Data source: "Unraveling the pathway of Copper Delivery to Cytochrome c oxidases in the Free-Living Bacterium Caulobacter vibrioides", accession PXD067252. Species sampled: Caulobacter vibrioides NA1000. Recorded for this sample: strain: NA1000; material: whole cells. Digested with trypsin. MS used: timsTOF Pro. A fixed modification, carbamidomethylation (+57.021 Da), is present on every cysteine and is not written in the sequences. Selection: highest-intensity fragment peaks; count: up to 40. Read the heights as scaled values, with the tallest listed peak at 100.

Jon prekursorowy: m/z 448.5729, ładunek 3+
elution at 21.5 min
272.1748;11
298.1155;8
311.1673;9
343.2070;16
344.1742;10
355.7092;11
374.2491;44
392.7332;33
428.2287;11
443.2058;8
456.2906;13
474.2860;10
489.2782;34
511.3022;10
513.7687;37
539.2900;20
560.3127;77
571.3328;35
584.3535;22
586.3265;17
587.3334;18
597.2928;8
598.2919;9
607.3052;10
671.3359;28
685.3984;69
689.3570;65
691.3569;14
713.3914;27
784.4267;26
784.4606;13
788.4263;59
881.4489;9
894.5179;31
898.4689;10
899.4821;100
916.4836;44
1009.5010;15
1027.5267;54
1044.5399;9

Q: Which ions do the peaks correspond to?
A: y3 at 374.2491, y4 at 489.2782, y5 at 560.3127, y6 at 689.3570, y7 at 788.4263, y8 at 916.4836, y9 at 1044.5399, b3 at 428.2287, y8-H2O at 898.4689, y9-H2O++ at 513.7687, y10-NH3++ at 607.3052, a2 at 272.1748, internal WQQ at 443.2058

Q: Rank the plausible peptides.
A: IWQQVEADKAR
Probability correct: 0.99
Could also be: none found

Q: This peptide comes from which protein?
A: Trigger factor (tig, B8GX17), residues 320 to 330.

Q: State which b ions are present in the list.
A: b3.

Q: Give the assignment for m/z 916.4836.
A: It is y8 at m/z 916.4836: the last 8 residues (QVEADKAR), charge 1+.